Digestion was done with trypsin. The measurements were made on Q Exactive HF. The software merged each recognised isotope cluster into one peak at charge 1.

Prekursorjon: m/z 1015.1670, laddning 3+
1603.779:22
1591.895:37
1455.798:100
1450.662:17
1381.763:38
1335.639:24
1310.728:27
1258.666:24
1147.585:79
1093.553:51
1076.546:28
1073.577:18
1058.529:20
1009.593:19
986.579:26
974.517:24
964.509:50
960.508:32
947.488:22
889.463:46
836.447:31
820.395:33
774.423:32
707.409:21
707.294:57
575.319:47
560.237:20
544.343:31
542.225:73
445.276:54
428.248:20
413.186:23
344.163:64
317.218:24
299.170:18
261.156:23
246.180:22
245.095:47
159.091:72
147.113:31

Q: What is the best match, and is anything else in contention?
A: [Acetyl]-AMVSEFLKQAWFIDNQEQEYVQAVK, probability 99%

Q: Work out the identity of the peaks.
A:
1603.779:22 unknown
1591.895:37 unknown
1455.798:100 unknown
1450.662:17 y12
1381.763:38 unknown
1335.639:24 y11
1310.728:27 unknown
1258.666:24 unknown
1147.585:79 b10
1093.553:51 y9
1076.546:28 b9
1073.577:18 unknown
1058.529:20 b9-18
1009.593:19 unknown
986.579:26 unknown
974.517:24 unknown
964.509:50 y8
960.508:32 unknown
947.488:22 y8-17
889.463:46 unknown
836.447:31 y7
820.395:33 b7
774.423:32 unknown
707.409:21 y6
707.294:57 b6
575.319:47 unknown
560.237:20 b5
544.343:31 y5
542.225:73 b5-18
445.276:54 y4
428.248:20 y4-17
413.186:23 b4-18
344.163:64 b3
317.218:24 y3
299.170:18 internal VQA
261.156:23 unknown
246.180:22 y2
245.095:47 b2
159.091:72 immonium W
147.113:31 y1

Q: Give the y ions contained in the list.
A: y1, y2, y3, y4, y5, y6, y7, y8, y9, y11 and y12.